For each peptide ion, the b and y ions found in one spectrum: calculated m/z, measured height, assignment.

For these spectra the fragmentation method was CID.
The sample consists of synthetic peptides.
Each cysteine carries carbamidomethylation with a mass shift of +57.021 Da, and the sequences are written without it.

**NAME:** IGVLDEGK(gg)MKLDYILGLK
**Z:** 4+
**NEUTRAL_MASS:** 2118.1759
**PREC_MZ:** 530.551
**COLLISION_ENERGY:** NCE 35
"m/z","rel. int.","assignment"
"171.113","20","b2"
"270.181","30","b3"
"317.218","60","y3"
"353.729","10","y6^2"
"354.890","10","y9^3"
"383.265","10","b4"
"430.302","180","y4"
"467.784","10","y8^2"
"471.918","40","b12^3"
"479.283","20","y11^3"
"498.292","140","b5"
"541.304","40","y13^3"
"543.386","40","y5"
"563.968","10","b14^3"
"579.647","60","y14^3"
"593.318","30","b10^2"
"597.352","50","y10^2"
"601.662","20","b15^3"
"617.341","380","y15^3"
"627.335","10","b6"
"650.364","430","y16^3"
"669.371","1000","y17^3"
"706.450","40","y6"
"707.374","50","b12^2"
"718.421","20","y11^2"
"746.931","50","y12^2"
"788.906","100","b13^2"
"811.453","60","y13^2"
"821.477","30","y7"
"845.448","50","b14^2"
"868.966","100","y14^2"
"925.508","120","y15^2"
"926.494","40","b8"
"930.500","20","b16^2"
"934.561","30","y8"

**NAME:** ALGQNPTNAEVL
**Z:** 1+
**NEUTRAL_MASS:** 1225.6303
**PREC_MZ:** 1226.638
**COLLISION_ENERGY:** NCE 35
"m/z","rel. int.","assignment"
"484.251","10","b5"
"581.304","10","b6"
"682.352","40","b7"
"743.393","330","y7"
"796.395","130","b8"
"857.436","90","y8"
"867.432","240","b9"
"985.495","20","y9"
"996.474","400","b10"
"1042.516","150","y10"
"1095.543","1000","b11"

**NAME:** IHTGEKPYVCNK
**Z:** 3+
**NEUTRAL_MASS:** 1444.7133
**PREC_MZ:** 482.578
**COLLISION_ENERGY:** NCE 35
"m/z","rel. int.","assignment"
"251.150","260","b2"
"261.156","20","y2"
"352.198","20","b3"
"390.689","300","y6^2"
"421.186","20","y3"
"454.737","60","y7^2"
"463.740","10","b8^2"
"520.255","80","y4"
"538.262","20","b5"
"547.769","100","y9^2"
"598.292","1000","y10^2"
"650.311","80","b11^2"
"666.357","50","b6"
"683.318","40","y5"
"780.371","110","y6"

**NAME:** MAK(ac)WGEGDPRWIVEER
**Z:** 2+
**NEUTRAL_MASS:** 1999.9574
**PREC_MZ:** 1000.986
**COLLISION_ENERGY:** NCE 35
"m/z","rel. int.","assignment"
"304.162","20","y2"
"373.190","70","b3"
"542.799","170","y8^2"
"559.270","50","b4"
"616.291","20","b5"
"628.823","10","y10^2"
"745.334","30","b6"
"831.436","30","y6"
"899.947","20","y14^2"
"917.382","260","b8"
"935.466","40","y15^2"
"1084.590","1000","y8"
"1256.638","20","y10"
"1697.810","30","b14"
"1826.853","20","b15"

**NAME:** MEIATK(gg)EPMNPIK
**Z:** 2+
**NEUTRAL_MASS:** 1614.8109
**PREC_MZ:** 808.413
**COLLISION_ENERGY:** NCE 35
"m/z","rel. int.","assignment"
"261.090","160","b2"
"357.250","240","y3"
"374.174","160","b3"
"414.718","10","y7^2"
"445.212","70","b4"
"459.223","20","b7^2"
"471.293","100","y4"
"535.787","40","y8^2"
"546.259","70","b5"
"573.270","10","b9^2"
"586.311","160","y9^2"
"602.333","40","y5"
"621.829","200","y10^2"
"630.292","20","b10^2"
"678.371","450","y11^2"
"678.818","100","b11^2"
"699.386","1000","y6"
"735.360","30","b12^2"
"742.893","80","y12^2"
"788.397","210","b6"
"828.428","540","y7"
"917.440","310","b7"
"1014.492","30","b8"
"1070.566","370","y8"
"1145.533","110","b9"
"1171.614","460","y9"
"1242.651","360","y10"
"1259.576","240","b10"
"1355.735","60","y11"
"1356.629","20","b11"
"1469.713","90","b12"

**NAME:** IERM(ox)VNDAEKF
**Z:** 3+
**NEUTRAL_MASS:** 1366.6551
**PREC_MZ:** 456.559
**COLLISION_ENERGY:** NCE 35
"m/z","rel. int.","assignment"
"166.086","230","y1"
"200.121","30","b3^2"
"212.116","10","y3^2"
"243.134","280","b2"
"247.634","20","y4^2"
"273.639","40","b4^2"
"294.181","150","y2"
"305.148","60","y5^2"
"323.173","320","b5^2"
"362.169","120","y6^2"
"380.195","730","b6^2"
"399.235","50","b3"
"411.703","40","y7^2"
"423.224","500","y3"
"437.708","610","b7^2"
"473.227","110","b8^2"
"494.261","620","y4"
"537.748","60","b9^2"
"546.270","130","b4"
"563.271","1000","y9^2"
"601.795","190","b10^2"
"609.288","930","y5"
"627.793","880","y10^2"
"645.339","240","b5"
"723.331","400","y6"
"759.382","40","b6"
"822.399","10","y7"
"874.409","20","b7"
"945.446","30","b8"
"1074.488","100","b9"